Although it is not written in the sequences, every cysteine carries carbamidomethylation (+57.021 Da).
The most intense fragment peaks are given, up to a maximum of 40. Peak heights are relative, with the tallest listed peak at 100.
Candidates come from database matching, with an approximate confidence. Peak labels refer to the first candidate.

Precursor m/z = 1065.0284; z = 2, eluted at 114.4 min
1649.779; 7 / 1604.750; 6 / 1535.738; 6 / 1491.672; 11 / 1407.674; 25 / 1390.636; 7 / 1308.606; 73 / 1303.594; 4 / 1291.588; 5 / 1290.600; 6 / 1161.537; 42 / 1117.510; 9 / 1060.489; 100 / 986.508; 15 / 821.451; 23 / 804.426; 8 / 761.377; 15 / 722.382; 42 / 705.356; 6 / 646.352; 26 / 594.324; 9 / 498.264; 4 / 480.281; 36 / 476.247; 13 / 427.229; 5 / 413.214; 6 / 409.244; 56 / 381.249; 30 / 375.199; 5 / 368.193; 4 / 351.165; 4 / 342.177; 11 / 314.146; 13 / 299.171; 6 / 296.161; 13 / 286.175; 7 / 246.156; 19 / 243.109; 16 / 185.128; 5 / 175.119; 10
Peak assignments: 175.119 y1, 246.156 y2, 375.199 y3, 476.247 y4, 646.352 y6, 761.377 y7, 1060.489 y10, 1161.537 y11, 1308.606 y12, 1407.674 y13, 1535.738 y14, 1649.779 y15, 296.161 b3, 409.244 b4, 480.281 b5, 594.324 b6, 722.382 b7, 821.451 b8, 1290.600 y12-H2O, 1291.588 y12-NH3, 1390.636 y13-NH3, 705.356 b7-NH3, 804.426 b8-NH3, 381.249 a4, 185.128 int IA, 243.109 int NQ, 299.171 int LAN, 314.146 int ANQ, 342.177 int NQV, 413.214 int ANQV, 427.229 int LANQ
Shortlist:
#1 [Gln->pyro-Glu]-QIALANQVFTPSDDAVTEAR (high)
Modifications: cyclisation to pyroglutamate on the N-terminus | Formula: C92H145N25O33 | Protein's organism: Ruegeria pomeroyi | Measured neutral mass: 2128.042 Da | Stretches of unproven order: Q1-A3, P11-D13, A15-V16

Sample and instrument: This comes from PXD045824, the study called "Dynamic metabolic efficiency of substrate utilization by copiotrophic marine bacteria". Species listed for the study: Alteromonas macleodii and Ruegeria pomeroyi DSS-3. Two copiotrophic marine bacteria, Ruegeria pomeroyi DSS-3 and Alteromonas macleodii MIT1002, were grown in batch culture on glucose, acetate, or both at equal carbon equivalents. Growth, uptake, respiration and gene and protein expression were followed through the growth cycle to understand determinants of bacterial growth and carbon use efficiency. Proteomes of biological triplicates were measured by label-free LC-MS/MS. Conditions of this sample: strain: DSS-3; material: cells; medium: acetate. Cleavage enzyme: trypsin. Measured on Orbitrap Fusion.